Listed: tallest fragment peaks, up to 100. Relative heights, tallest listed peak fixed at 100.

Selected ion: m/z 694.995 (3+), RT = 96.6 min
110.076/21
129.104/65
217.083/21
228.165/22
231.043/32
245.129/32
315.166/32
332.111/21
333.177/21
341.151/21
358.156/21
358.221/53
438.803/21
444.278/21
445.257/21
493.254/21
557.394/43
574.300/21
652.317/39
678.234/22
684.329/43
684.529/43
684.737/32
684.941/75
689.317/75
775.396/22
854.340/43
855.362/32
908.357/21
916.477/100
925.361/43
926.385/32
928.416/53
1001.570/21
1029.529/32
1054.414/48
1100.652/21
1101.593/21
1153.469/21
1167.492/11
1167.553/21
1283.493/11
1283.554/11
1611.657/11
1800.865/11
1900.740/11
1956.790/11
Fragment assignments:
333.18: y3 +EGK
1054.41: y7
1167.49: y8 +I
1611.66: y12
928.42: y14++ +PF
916.48: b8
129.10: y1-H2O
315.17: y3-H2O
689.32: precursor-NH3+++
332.11: internal SED
Assignment: KVPFISEDIALEC(gsh)EGK
Reliability: doubtful
Measured neutral mass: 2081.963 Da

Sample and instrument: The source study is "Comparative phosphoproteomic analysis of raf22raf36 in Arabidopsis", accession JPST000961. The biological source of the sample is Arabidopsis thaliana. The protein sample was treated with trypsin for digestion. MS used: TripleTOF 5600.